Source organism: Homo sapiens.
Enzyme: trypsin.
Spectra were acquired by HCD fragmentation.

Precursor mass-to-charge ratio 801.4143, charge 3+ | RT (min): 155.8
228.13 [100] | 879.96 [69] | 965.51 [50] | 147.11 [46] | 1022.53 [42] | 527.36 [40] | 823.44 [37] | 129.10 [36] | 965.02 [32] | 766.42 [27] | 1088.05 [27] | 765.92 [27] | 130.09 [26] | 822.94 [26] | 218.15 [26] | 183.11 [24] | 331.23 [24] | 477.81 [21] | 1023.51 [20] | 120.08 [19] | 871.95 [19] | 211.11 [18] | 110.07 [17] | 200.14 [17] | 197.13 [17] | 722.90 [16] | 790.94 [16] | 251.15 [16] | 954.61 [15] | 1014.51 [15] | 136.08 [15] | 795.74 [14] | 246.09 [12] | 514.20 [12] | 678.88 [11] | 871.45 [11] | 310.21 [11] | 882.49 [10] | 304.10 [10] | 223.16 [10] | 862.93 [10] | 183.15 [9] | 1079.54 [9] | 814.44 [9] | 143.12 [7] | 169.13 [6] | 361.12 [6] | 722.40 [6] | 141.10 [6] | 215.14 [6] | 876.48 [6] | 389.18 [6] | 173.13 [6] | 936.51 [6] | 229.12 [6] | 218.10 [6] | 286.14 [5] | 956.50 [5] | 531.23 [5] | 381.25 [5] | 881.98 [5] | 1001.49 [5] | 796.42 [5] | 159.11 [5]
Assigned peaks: 129.10 -> y1-H2O, 130.09 -> y1-NH3, 147.11 -> y1, 169.13 -> internal PV-CO, 197.13 -> internal PV, 200.14 -> a2, 211.11 -> b2-NH3, 218.10 -> internal NM-CO, 218.15 -> y2, 228.13 -> b2, 246.09 -> internal NM, 286.14 -> internal N[+0.9840]GI, 304.10 -> internal MN[+0.9840]G, 310.21 -> internal IPV, 331.23 -> y3, 361.12 -> internal NMN[+0.9840], 381.25 -> internal PVLA, 477.81 -> y9++, 514.20 -> b5-NH3, 527.36 -> y5, 531.23 -> b5, 678.88 -> y13++, 722.40 -> y14++, 765.92 -> y15++, 766.42 -> y15++ 13C, 795.74 -> prec-NH3+++, 814.44 -> y16-NH3++, 822.94 -> y16++, 823.44 -> y16++ 13C, 871.45 -> y17-NH3++, 871.95 -> y17-NH3++ 13C, 879.96 -> y17++, 936.51 -> y18++, 954.61 -> y9, 956.50 -> y19-NH3++, 965.02 -> y19++, 965.51 -> y19++ 13C, 1022.53 -> y20++, 1079.54 -> y21-NH3++, 1088.05 -> y21++
Best match: INMN[+0.9840]GINNSSGMVDARSIPVLAK [almost certain]
PTMs: deamidation on N4 | Calculated mass: 2401.2094 Da | Precursor mass error: +4.9 ppm | Intensity explained: 78% | Bonds covered: 14 of 22 | Protein match: Ubiquitin-conjugating enzyme E2 variant 2 (UBE2V2, Q15819) | Position in protein: 86-108 | Protein's organism: Homo sapiens | Measured neutral mass: 2401.221 Da | Residues the ladder does not order: I1-N2, G11-D14, A15-I18, P19-V20